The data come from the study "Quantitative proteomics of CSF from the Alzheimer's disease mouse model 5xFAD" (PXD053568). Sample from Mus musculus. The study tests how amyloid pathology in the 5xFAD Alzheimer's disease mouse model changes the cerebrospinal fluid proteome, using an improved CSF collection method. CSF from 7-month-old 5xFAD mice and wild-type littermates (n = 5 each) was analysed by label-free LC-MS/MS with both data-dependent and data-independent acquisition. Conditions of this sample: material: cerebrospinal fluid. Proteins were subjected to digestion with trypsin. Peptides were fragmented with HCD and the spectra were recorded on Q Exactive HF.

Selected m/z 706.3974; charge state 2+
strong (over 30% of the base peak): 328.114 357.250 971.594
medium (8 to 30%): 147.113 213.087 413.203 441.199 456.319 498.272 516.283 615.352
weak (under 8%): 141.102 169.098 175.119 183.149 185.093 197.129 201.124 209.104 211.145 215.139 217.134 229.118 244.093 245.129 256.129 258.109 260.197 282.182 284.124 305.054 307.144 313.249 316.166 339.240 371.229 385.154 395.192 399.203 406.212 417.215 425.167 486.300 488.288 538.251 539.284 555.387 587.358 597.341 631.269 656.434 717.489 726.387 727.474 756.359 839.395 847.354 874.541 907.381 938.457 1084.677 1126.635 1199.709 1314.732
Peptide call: PDDLPFATVVPLK
Est. probability: 99%
Monoisotopic mass: 1410.7759 Da | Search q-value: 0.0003 | Order not shown by the fragments: none
Assignments: [(147.113, "y1"), (183.149, "internal LP-CO"), (185.093, "a2"), (197.129, "internal VP"), (201.124, "internal TV"), (211.145, "internal LP"), (213.087, "b2"), (217.134, "internal PF-CO"), (229.118, "internal DL"), (245.129, "internal PF"), (260.197, "y2"), (316.166, "internal PFA"), (328.114, "b3"), (339.240, "y3-H2O"), (357.250, "y3"), (371.229, "internal ATVV"), (413.203, "a4"), (417.215, "internal PFAT"), (441.199, "b4"), (456.319, "y4"), (486.300, "y9(2+)"), (516.283, "internal PFATV"), (538.251, "b5"), (555.387, "y5"), (615.352, "internal PFATVV"), (656.434, "y6"), (727.474, "y7"), (756.359, "b7"), (839.395, "b8-H2O"), (874.541, "y8"), (938.457, "b9-H2O"), (971.594, "y9"), (1084.677, "y10"), (1199.709, "y11"), (1314.732, "y12")]